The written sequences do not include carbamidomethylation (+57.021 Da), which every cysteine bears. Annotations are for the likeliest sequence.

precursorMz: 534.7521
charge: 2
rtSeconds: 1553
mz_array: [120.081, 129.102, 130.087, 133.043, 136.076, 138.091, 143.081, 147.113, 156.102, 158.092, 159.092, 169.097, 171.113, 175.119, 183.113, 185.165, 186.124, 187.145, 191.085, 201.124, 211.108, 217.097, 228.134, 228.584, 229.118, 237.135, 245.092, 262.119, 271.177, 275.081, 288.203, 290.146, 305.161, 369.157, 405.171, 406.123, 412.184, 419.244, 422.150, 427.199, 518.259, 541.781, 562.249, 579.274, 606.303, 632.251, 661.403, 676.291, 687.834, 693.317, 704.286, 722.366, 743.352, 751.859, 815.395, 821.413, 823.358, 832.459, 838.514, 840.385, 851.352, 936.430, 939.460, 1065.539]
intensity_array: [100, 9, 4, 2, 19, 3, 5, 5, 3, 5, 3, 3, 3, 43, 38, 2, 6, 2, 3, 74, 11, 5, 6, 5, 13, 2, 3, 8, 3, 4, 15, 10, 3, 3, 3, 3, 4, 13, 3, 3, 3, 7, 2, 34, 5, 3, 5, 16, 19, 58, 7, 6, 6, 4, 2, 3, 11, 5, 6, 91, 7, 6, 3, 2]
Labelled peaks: 120.081: immonium F, 133.043: immonium C(cam), 158.092: y1-NH3+, 175.119: y1+, 201.124: a2+, 211.108: b2-H2O+, 229.118: b2+, 262.119: internal FN, 271.177: y2-NH3+, 275.081: internal NC, 288.203: y2+, 406.123: internal NCM, 412.184: y6-NH3++, 419.244: y3+, 422.150: internal FNC, 562.249: y4-NH3+, 579.274: y4+, 632.251: b5-H2O+, 676.291: y5-NH3+, 693.317: y5+, 823.358: y6-NH3+, 840.385: y6+, 939.460: y7+
Top candidate: EVFNCMLR (prob. 99%)
Mods: only the fixed ones
Formula: C45H73N13O13S2
Monoisotopic mass: 1067.4892 Da
Precursor error: +0.4 ppm
Matched intensity: 68%
Source protein: CCR4-NOT transcription complex subunit 1 (CNOT1, A5YKK6)
Precursor neutral mass: 1067.490 Da
Order taken from the database: none

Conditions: The analysed material came from Homo sapiens. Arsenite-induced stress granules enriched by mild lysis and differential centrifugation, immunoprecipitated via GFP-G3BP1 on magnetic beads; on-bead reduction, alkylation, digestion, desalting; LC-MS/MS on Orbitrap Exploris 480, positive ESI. Recorded for this sample: material: stress granule immunoprecipitate; genotype: FUS P525L; treatment: anti-GFP pull-down (GFP-G3BP1); stress: sodium arsenite 0.5 mM. Digestion enzyme: trypsin. Precursors were fragmented using HCD; instrument: Orbitrap Exploris 480.